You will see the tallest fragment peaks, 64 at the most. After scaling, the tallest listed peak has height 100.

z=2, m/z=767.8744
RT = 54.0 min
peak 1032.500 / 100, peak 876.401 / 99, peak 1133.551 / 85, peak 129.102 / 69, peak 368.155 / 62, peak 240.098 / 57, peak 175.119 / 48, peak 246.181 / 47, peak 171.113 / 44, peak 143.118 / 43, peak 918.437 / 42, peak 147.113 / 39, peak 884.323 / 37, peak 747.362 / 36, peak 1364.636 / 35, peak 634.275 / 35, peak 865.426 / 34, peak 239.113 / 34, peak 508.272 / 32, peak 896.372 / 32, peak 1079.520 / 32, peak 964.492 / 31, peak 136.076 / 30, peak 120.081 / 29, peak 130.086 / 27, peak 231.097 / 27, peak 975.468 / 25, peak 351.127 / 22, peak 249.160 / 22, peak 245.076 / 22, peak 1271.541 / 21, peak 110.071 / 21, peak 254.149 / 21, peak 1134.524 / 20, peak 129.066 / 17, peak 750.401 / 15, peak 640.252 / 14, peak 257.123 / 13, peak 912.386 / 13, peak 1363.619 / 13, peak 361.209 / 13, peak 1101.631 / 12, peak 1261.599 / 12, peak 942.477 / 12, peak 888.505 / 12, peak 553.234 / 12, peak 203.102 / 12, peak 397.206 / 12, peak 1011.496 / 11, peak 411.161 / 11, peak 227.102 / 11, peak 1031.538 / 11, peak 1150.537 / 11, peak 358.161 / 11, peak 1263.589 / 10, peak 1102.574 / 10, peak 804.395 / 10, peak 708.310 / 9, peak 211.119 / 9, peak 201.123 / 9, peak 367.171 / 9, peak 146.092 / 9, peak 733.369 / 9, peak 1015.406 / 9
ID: QQQADVDELFDVK (0.99)
Modifications: none | Mass error: +2.0 ppm | Intensity explained: 38% | Cleavages seen: 9 of 12 | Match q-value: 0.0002 | From protein: Coatomer subunit epsilon (LOC107965192, A0A7M7IPN1) | Position in protein: 13-25 | Protein's organism: Apis mellifera | Residues whose order the peaks leave open: Q3-A4, E8-L9
Assignments: 147.113 is y1 +K; 246.181 is y2 +V; 361.209 is y3 +D; 508.272 is y4 +F; 750.401 is y6 +EL; 865.426 is y7 +D; 964.492 is y8 +V; 1079.520 is y9 +D; 257.123 is b2 +QQ; 129.102 is y1-H2O; 130.086 is y1-NH3; 733.369 is y6-NH3; 1261.599 is y11-NH3; 239.113 is b2-H2O; 240.098 is b2-NH3; 367.171 is b3-H2O; 368.155 is b3-NH3; 553.234 is b5-H2O; 896.372 is b8-H2O; 1271.541 is b11-H2O; 358.161 is DEL internal; 120.081 is immonium F

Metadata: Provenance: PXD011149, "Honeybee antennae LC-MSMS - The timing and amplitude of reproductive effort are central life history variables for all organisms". Sample from Apis mellifera. Proteolytic enzyme: trypsin. Run on Q Exactive.